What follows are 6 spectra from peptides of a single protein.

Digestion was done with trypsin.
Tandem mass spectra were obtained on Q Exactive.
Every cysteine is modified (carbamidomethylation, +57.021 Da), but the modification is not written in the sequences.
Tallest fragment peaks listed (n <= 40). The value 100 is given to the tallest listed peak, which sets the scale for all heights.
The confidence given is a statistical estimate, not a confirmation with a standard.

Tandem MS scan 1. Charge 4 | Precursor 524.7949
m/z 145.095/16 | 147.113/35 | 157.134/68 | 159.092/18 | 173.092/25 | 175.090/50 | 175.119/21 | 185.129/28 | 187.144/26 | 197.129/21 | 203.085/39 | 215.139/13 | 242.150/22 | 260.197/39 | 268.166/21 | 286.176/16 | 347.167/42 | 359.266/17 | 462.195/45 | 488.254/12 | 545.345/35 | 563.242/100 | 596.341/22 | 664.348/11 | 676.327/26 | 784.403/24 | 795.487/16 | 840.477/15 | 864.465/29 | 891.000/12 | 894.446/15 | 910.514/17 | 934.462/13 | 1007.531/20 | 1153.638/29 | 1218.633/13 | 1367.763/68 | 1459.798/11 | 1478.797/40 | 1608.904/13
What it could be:
- MAITALQTLDKDHIWVLK - 0.99
Peak identities: int(AI-CO) at 157.134; y11 at 1367.763; a2 at 175.090; y12-NH3 at 1478.797; y2 at 260.197; b2 at 203.085; y1 at 147.113; y4 at 545.345; y9 at 1153.638; int(AI) at 185.129; int(IT-CO) at 187.144; int(TA) at 173.092; int(LQ) at 242.150; int(IT-H2O) at 197.129; int(AIT-H2O) at 268.166; imm. W at 159.092; y3 at 359.266; y7 at 910.514; int(AIT) at 286.176; y6 at 795.487; y14 2+ at 840.477; y13 at 1608.904; int(IT) at 215.139; y15 2+ at 891.000; b5 at 488.254

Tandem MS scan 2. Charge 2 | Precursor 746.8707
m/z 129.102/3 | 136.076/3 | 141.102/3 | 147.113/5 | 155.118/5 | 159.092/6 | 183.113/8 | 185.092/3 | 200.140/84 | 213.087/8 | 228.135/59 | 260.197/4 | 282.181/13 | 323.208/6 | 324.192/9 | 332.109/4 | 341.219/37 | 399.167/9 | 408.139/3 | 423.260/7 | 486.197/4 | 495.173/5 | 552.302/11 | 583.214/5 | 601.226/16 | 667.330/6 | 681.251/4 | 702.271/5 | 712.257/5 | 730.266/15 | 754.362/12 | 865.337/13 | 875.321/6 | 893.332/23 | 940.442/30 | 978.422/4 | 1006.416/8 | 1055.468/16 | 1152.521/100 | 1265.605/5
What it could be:
- NLIPDWSDEYIK - 0.99
Peak identities: y9 at 1152.521; a2 at 200.140; b2 at 228.135; b3 at 341.219; y7 at 940.442; y8 at 1055.468; int(PDWSD) at 601.226; int(PDWSDE) at 730.266; y6 at 754.362; y4 at 552.302; int(PDW) at 399.167; b3-NH3 at 324.192; int(PD) at 213.087; y3 at 423.260; y5 at 667.330; b3-H2O at 323.208; imm. W at 159.092; int(SDEY) at 495.173; y1 at 147.113; y10 at 1265.605; y2 at 260.197; int(PDWS) at 486.197; int(SDE) at 332.109; y1-H2O at 129.102; int(DEY) at 408.139; imm. Y at 136.076; int(PD-CO) at 185.092

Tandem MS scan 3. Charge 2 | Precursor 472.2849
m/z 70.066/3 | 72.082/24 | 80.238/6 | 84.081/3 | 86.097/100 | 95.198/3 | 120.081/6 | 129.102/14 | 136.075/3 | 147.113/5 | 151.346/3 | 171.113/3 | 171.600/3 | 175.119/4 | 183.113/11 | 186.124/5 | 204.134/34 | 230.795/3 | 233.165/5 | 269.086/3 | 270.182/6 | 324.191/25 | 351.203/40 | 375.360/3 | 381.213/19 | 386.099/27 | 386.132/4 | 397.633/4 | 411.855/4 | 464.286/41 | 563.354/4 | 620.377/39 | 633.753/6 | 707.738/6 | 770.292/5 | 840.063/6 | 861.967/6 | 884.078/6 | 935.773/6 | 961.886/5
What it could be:
- (pyro)-QVLGVLFGK - 0.99
Peak identities: imm. L/I at 86.097; y4 at 464.286; y3 at 351.203; y6 at 620.377; y2 at 204.134; b3 at 324.191; imm. V at 72.082; b4 at 381.213; y1-H2O at 129.102; a2 at 183.113; int(VLG) at 270.182; imm. F at 120.081; y2-H2O at 186.124; y1 at 147.113; y5 at 563.354; imm. K-NH3 at 84.081; int(LG) at 171.113

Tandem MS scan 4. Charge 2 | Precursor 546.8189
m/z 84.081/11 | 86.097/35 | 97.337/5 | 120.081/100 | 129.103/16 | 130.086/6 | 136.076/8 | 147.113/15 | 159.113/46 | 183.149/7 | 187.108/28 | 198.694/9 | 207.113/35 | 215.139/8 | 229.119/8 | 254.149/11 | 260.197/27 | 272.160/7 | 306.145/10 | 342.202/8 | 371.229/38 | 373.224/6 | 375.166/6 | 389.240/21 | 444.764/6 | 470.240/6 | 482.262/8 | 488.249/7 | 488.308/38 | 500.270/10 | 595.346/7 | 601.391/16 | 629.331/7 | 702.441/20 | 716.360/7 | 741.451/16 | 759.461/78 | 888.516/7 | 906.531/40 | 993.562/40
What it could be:
- VSFGTIVELK - 0.99
Peak identities: imm. F at 120.081; y7 at 759.461; a2 at 159.113; y8 at 906.531; y9 at 993.562; y3-H2O at 371.229; y4 at 488.308; imm. L/I at 86.097; b2 at 187.108; y2 at 260.197; y3 at 389.240; y6 at 702.441; y5 at 601.391; y1-H2O at 129.103; y7-H2O at 741.451; y1 at 147.113; int(GTI-H2O) at 254.149; imm. K-NH3 at 84.081; int(FGT) at 306.145; int(VE) at 229.119; int(IVE) at 342.202; int(TI) at 215.139; int(GTI) at 272.160; y8-H2O at 888.516; y8-H2O 2+ at 444.764; y1-NH3 at 130.086

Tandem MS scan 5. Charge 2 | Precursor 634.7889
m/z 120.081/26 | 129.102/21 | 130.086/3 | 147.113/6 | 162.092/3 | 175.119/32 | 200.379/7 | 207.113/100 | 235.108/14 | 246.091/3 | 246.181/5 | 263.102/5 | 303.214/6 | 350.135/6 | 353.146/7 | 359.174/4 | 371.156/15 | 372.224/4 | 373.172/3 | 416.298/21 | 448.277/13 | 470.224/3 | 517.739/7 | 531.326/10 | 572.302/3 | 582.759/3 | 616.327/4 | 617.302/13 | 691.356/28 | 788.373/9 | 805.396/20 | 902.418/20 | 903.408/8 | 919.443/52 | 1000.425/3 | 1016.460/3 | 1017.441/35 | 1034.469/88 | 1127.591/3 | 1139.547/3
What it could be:
- SFDNNCDLKR - 0.99
Peak identities: a2 at 207.113; y8 at 1034.469; y7 at 919.443; y8-NH3 at 1017.441; y1 at 175.119; y5 at 691.356; imm. F at 120.081; y3 at 416.298; y7-NH3 at 902.418; y6 at 805.396; b2 at 235.108; y4 at 531.326; y6-NH3 at 788.373; y8 2+ at 517.739; y2 at 303.214; b3 at 350.135; int(FD) at 263.102; y8-H2O at 1016.460; y9-NH3 2+ at 582.759

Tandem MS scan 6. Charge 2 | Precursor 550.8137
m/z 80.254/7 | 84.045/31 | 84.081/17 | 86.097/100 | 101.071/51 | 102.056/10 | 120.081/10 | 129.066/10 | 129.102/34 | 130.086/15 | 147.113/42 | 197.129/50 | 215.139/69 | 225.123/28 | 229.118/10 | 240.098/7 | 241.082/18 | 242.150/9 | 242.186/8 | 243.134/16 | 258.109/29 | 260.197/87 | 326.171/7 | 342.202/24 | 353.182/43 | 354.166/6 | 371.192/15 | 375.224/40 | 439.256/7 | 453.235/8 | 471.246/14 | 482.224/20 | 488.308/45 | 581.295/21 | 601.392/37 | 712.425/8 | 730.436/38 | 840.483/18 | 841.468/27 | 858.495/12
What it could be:
- ELQEIIDIK - 0.99
Peak identities: imm. L/I at 86.097; y2 at 260.197; a2 at 215.139; imm. Q at 101.071; y4 at 488.308; b3-H2O at 353.182; y1 at 147.113; y3 at 375.224; y6 at 730.436; y5 at 601.392; y1-H2O at 129.102; imm. E-H2O at 84.045; int(QE) at 258.109; b2-H2O at 225.123; y7-NH3 at 841.468; int(IID) at 342.202; b4-H2O at 482.224; y7-H2O at 840.483; imm. K-NH3 at 84.081; b2 at 243.134; y1-NH3 at 130.086; b3 at 371.192; int(EIID) at 471.246; y7 at 858.495; int(ID) at 229.118; a1 at 102.056; int(LQ) at 242.150; y2-H2O at 242.186; y6-H2O at 712.425; int(QE-H2O) at 240.098; b3-NH3 at 354.166

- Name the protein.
  Transcription elongation factor GreA (greA, A0A0B7GV08, Treponema phagedenis).

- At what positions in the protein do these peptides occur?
  MAITALQTLDKDHIWVLK (346-363), SFDNNCDLKR (389-398), NLIPDWSDEYIK (562-573), QVLGVLFGK (667-675), ELQEIIDIK (751-759), VSFGTIVELK (819-828).

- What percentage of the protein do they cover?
  68 of 893 residues covered (8%).